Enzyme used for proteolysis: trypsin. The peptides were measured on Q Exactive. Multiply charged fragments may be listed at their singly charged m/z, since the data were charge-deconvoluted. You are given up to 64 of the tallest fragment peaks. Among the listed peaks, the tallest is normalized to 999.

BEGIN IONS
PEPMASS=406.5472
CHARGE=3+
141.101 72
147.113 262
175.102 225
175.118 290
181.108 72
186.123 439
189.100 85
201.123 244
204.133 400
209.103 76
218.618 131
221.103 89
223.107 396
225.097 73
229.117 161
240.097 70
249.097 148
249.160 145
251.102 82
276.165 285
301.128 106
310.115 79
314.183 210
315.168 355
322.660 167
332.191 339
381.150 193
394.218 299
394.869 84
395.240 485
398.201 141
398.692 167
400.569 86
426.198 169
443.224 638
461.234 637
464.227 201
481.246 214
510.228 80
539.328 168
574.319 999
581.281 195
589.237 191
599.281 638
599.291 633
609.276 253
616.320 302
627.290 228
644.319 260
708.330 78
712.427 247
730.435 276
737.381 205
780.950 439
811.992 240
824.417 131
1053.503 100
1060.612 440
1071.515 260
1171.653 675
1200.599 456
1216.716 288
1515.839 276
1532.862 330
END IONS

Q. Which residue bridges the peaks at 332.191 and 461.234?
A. For a gap of 129.043, the match is glutamate (E), with residue mass 129.043.

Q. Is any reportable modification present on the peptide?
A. No modifications to list.

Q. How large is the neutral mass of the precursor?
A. The value is 1216.620 Da, the product of (m/z − 1.00728) and 3.

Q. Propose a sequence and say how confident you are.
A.
1) KQHSYIEQGK [firm, 99%]

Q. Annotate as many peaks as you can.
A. 147.113 = y1, 186.123 = y2-H2O, 189.100 = b3-NH3++, 204.133 = y2, 314.183 = y3-H2O, 315.168 = y3-NH3, 322.660 = b5++, 332.191 = y3, 394.218 = b3, 443.224 = y4-H2O, 461.234 = y4, 464.227 = b4-NH3, 481.246 = b4, 574.319 = y5, 616.320 = a5, 627.290 = b5-NH3, 644.319 = b5, 737.381 = y6, 824.417 = y7, 1053.503 = b9-H2O, 1071.515 = b9

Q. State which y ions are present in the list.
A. y1, y2, y3, y4, y5, y6 and y7.